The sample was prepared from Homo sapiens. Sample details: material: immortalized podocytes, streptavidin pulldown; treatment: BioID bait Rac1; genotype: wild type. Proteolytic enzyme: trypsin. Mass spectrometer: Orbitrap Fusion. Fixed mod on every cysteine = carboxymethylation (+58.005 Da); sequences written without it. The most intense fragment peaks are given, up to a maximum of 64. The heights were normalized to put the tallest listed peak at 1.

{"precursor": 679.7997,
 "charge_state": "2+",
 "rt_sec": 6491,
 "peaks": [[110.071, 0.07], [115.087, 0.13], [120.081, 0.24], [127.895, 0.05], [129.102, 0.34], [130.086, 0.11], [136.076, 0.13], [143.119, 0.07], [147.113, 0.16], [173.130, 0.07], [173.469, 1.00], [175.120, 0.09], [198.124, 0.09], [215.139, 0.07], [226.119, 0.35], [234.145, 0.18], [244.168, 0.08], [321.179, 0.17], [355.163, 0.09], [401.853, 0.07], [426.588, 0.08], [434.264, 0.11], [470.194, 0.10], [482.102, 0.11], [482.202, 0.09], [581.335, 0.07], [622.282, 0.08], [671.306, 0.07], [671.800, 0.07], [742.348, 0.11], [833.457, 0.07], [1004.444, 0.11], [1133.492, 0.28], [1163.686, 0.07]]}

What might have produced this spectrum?
PQEDFCFLSSK
Certainty: 99%

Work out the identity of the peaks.
immonium F 120.081, y1-H2O 129.102, y1-NH3 130.086, y1 147.113, a2 198.124, b2 226.119, y2 234.145, y3 321.179, b3 355.163, y4 434.264, b4 470.194, y5 581.335, y10-H2O++ 622.282, y6 742.348, y8 1004.444, y9 1133.492

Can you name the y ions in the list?
y1, y2, y3, y4, y5, y6, y8 and y9.

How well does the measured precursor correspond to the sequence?
Calculated m/z: 679.8003; error: -0.9 ppm.